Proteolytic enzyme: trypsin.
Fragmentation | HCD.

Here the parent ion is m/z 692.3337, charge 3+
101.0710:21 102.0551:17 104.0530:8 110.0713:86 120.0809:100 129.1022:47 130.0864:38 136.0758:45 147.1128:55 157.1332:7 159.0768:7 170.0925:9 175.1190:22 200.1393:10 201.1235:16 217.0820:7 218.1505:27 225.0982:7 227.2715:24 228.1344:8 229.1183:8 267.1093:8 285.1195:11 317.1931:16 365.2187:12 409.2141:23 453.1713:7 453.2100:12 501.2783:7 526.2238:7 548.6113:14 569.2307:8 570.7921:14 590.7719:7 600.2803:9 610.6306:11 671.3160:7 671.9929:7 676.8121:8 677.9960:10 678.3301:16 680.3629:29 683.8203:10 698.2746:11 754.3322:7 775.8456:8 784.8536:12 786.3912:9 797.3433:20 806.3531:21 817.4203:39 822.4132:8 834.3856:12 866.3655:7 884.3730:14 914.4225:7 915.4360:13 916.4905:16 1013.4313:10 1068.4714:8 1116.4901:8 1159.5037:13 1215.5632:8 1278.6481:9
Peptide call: (carb)-TTGEHEVSFQVHSEVFAK
How sure: highly likely
Other contenders: none
Modifications: carbamylation on the N-terminus | Theoretical neutral mass: 2073.9756 Da | Precursor error: +1.8 ppm | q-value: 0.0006 | Observed mass: 2073.979 Da
Peak identities: 147.1128 [y1], 218.1505 [y2], 365.2187 [y3], 680.3629 [y6], 817.4203 [y7], 409.2141 [y7²⁺], 916.4905 [y8], 1278.6481 [y11], 822.4132 [y14²⁺], 610.6306 [y16³⁺], 569.2307 [b5], 285.1195 [b5²⁺], 698.2746 [b6], 797.3433 [b7], 884.3730 [b8], 1159.5037 [b10], 806.3531 [b14²⁺], 129.1022 [y1-H2O], 130.0864 [y1-NH3], 200.1393 [y2-H2O], 201.1235 [y2-NH3], 866.3655 [b8-H2O], 1013.4313 [b9-H2O], 159.0768 [int. TG], 217.0820 [int. SE], 225.0982 [int. HS], 228.1344 [int. QV], 229.1183 [int. EV], 267.1093 [int. EH], 453.1713 [int. GEHE], 453.2100 [int. HEVS], 101.0710 [imm. Q], 102.0551 [imm. E], 110.0713 [imm. H], 120.0809 [imm. F]